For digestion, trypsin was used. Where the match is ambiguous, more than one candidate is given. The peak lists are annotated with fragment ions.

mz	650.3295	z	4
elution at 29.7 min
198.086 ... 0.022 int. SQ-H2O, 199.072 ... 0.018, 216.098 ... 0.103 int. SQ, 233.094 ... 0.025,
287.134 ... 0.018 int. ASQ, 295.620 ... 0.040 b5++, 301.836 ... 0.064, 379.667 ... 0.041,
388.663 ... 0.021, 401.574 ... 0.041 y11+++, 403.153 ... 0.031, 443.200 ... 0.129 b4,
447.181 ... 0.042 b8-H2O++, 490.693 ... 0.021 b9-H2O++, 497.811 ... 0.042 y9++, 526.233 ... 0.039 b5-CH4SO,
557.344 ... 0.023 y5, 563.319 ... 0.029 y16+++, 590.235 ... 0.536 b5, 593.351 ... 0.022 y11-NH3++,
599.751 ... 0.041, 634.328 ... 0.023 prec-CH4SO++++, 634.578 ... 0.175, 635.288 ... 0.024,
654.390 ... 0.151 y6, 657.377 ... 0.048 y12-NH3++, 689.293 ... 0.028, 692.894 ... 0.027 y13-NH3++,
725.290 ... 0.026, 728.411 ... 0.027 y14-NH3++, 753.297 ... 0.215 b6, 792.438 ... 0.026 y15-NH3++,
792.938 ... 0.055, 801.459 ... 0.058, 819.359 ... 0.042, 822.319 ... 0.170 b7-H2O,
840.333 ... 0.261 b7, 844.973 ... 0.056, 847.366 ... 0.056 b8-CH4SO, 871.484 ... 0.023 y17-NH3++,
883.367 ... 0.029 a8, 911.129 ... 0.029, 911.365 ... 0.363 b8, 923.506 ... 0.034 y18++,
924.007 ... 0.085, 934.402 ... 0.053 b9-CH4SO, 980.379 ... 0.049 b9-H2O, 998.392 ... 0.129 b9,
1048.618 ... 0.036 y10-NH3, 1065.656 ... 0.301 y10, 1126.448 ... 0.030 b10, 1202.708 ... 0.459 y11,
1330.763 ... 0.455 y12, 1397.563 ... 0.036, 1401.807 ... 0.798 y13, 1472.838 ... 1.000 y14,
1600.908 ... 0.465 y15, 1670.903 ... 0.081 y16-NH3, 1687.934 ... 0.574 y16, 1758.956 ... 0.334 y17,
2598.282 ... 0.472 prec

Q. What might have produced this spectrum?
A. RDNGM[Oxidation]YSASQAAQHAALRPPLATR [0.99]

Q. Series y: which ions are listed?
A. y5, y6, y9, y10, y11, y12, y13, y14, y15, y16, y17 and y18.

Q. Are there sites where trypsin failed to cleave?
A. The count is 1, after R1.

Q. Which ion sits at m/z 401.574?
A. The peak at m/z 401.574 is y11+++: the last 11 residues (HAALRPPLATR), charge 3+.